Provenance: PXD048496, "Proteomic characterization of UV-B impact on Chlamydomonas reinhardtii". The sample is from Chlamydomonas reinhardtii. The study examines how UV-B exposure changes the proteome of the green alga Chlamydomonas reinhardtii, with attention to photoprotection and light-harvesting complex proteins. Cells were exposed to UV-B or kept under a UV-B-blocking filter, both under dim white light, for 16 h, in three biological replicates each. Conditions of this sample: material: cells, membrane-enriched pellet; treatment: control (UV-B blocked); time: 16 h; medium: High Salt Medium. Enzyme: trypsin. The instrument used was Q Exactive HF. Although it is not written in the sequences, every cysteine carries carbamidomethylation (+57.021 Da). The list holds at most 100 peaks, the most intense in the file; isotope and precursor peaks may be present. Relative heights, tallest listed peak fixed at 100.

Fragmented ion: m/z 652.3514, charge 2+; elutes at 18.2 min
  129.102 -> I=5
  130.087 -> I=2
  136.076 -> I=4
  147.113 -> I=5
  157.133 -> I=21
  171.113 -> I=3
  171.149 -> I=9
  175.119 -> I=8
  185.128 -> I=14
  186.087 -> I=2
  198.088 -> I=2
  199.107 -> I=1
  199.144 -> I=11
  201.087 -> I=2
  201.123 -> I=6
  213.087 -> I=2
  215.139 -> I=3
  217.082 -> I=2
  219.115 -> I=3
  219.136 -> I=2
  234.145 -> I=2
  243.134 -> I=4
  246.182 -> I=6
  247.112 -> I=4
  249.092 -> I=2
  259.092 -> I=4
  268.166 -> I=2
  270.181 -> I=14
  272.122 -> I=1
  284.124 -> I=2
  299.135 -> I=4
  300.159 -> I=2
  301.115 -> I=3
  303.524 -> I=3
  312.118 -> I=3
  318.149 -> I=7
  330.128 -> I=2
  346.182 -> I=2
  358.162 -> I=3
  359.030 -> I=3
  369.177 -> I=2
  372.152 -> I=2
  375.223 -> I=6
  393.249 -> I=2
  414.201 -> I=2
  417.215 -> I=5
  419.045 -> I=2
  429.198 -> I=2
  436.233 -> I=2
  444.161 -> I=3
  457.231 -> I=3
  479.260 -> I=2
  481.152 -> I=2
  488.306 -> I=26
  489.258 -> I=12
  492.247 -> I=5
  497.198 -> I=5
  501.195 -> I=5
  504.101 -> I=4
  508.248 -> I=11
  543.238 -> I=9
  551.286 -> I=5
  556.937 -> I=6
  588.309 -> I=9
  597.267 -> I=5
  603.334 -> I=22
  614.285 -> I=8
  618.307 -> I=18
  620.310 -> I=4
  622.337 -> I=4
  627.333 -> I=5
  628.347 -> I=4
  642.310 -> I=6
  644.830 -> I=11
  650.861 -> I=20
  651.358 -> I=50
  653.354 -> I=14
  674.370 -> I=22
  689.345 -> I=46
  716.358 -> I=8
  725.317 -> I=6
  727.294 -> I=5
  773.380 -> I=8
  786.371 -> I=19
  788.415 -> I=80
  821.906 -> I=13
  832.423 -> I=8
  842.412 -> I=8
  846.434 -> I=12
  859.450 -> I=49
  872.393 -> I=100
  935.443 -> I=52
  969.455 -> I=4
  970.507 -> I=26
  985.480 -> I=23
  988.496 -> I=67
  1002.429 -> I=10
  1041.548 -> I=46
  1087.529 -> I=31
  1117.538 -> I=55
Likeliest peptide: VVAVM[Oxidation]VAEGDAVK
Conf.: 99%
Other possibilities: none
Modified residues: oxidation on M5; Error: +2.2 ppm; Bond coverage: 9 of 12; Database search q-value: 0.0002; Taxon: Chlamydomonas reinhardtii
Explained peaks: y(1)-18 = 129.102, y(1)-17 = 130.087, y(1) = 147.113, a(2) = 171.149, b(2) = 199.144, y(2) = 246.182, b(3) = 270.181, internal AVM[Oxidation] = 318.149, internal VAVM[Oxidation] = 417.215, y(5) = 489.258, y(6) = 618.307, y(7) = 689.345, y(8) = 788.415, y(9) = 935.443, y(11)-18 = 1087.529